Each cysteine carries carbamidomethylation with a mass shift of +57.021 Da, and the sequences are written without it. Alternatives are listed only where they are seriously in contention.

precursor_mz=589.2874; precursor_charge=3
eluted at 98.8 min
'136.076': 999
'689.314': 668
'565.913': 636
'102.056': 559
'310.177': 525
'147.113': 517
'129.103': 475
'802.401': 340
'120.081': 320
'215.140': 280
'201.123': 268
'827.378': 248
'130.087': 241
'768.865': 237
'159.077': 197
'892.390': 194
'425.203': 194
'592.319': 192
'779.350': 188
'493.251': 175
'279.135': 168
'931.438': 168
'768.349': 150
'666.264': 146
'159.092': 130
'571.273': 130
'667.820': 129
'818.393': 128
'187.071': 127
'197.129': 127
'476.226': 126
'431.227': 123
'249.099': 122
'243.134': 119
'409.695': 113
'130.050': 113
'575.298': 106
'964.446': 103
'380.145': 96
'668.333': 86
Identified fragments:
147.113: y1
310.177: y2
425.203: y3
689.314: y5
802.401: y6
931.438: y7
493.251: b4
592.319: b5
964.446: b8
129.103: y1-H2O
130.087: y1-NH3
249.099: b2-NH3
476.226: b4-NH3
575.298: b5-NH3
409.695: b7-NH3^2
197.129: IT-H2O internal
215.140: IT internal
243.134: EI internal
380.145: TYD internal
102.056: imm(E)
136.076: imm(Y)
Top candidate: QHINVNEEITYDYK [0.99]
PTMs: none | Precursor error: +4.8 ppm | Intensity explained: 63% | Protein match: Histone-lysine N-methyltransferase SETD1B (SETD1B, Q9UPS6) | Taxon: Homo sapiens | Measured neutral mass: 1764.840 Da | Order not shown by the fragments: Q1-N4, N6-E7, T10-Y11

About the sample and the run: The biological material was derived from Homo sapiens. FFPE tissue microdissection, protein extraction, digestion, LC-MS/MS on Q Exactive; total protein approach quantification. The sample: material: colorectal tissue, microdissected cells (FFPE); clinical group: adenoma. Digestion: trypsin. Fragmentation was carried out by HCD.